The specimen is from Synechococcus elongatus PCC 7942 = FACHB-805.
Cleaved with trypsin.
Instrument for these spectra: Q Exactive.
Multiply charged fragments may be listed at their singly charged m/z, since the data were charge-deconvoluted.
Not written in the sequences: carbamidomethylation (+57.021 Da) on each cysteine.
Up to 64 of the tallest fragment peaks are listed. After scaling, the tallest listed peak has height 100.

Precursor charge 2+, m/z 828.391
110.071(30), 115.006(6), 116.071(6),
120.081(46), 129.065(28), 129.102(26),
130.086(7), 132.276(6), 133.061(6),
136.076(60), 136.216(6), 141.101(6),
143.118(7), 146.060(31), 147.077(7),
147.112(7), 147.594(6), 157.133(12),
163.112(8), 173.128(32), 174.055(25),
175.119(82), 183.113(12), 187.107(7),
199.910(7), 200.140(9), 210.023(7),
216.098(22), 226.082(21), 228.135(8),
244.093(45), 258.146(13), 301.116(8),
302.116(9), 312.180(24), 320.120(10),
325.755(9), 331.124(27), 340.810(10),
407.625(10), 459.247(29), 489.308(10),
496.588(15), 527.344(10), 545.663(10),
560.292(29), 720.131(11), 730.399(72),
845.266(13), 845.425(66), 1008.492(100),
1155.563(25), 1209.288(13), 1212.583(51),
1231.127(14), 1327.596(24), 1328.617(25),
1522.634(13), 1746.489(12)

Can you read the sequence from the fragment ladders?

Precursor at m/z 828.391 and 2+, hence neutral mass 1654.767 Da.

y series read C-terminus first; origin at water plus a proton (19.018):
y1 175.119: +156.101 = R
y2 312.180: +137.061 = H
y3 459.247: +147.067 = F
y4 560.292: +101.045 = T
y6 730.399: +170.107 = possibly A + V, or G + L/I
y7 845.425: +115.026 = D
y8 1008.492: +163.067 = Y
y9 1155.563: +147.071 = F
y10 1212.583: +57.020 = G
y11 1327.596: +115.013 = D
What is left from the last y ion to MH+: 328.18 = an open gap

Sequence with mass gaps: <328.18>DGFYD<170.107>TFHR.

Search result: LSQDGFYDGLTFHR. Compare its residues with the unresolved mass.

- LSQ: calculated 328.175, observed 328.18
- GL: calculated 170.106, observed 170.107
The peptide's calculated mass is 1654.774 Da.

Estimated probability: 99%
Explained peaks: 110.071 imm H; 120.081 imm F; 136.076 imm Y; 173.128 a2; 175.119 y1; 183.113 b2-18; 216.098 int(SQ); 244.093 int(QD); 301.116 int(QDG); 312.180 y2; 331.124 int(SQD); 459.247 y3; 560.292 y4; 730.399 y6; 845.425 y7; 1008.492 y8; 1155.563 y9; 1212.583 y10; 1327.596 y11